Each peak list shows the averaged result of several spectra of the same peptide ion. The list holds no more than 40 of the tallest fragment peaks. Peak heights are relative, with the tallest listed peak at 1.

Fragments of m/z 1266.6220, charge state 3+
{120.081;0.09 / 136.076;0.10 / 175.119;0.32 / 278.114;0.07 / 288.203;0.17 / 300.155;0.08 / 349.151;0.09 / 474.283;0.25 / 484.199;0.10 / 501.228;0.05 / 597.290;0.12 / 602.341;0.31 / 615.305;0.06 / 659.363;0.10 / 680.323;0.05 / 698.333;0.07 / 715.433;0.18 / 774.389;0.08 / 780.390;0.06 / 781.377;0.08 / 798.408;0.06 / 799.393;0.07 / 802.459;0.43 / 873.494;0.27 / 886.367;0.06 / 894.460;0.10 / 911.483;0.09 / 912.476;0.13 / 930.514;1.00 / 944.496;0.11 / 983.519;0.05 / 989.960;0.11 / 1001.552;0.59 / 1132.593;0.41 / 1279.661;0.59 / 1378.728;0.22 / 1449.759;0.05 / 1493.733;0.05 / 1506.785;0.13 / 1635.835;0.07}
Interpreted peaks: [(175.119, "y1"), (288.203, "y2"), (474.283, "y3"), (602.341, "y4"), (715.433, "y5"), (802.459, "y6"), (873.494, "y7"), (1132.593, "y10"), (1279.661, "y11"), (1378.728, "y12"), (1449.759, "y13"), (1506.785, "y14"), (1635.835, "y15"), (615.305, "b6"), (484.199, "b5-H2O"), (597.290, "b6-H2O"), (698.333, "b7-H2O"), (799.393, "b8-H2O"), (912.476, "b9-H2O"), (278.114, "internal NY"), (300.155, "internal LEG"), (349.151, "internal NYA"), (120.081, "imm. F"), (136.076, "imm. Y")]
Rank 1: SEN[Deamidated]GLLTTIAC[Carbamidomethyl]GPTGEVNYALEGAVFMAGASIQWLR
Reliability: 75%
Could also be: SENGLLTTIAC[Carbamidomethyl]GPTGEVN[Deamidated]YALEGAVFMAGASIQWLR (confidence 10%)
Positional isomers that this scan does not fully resolve.
Source protein: Glycerol kinase (glpK, P0A6F3)

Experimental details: Sample source (organism): Escherichia coli. Fragmented using HCD.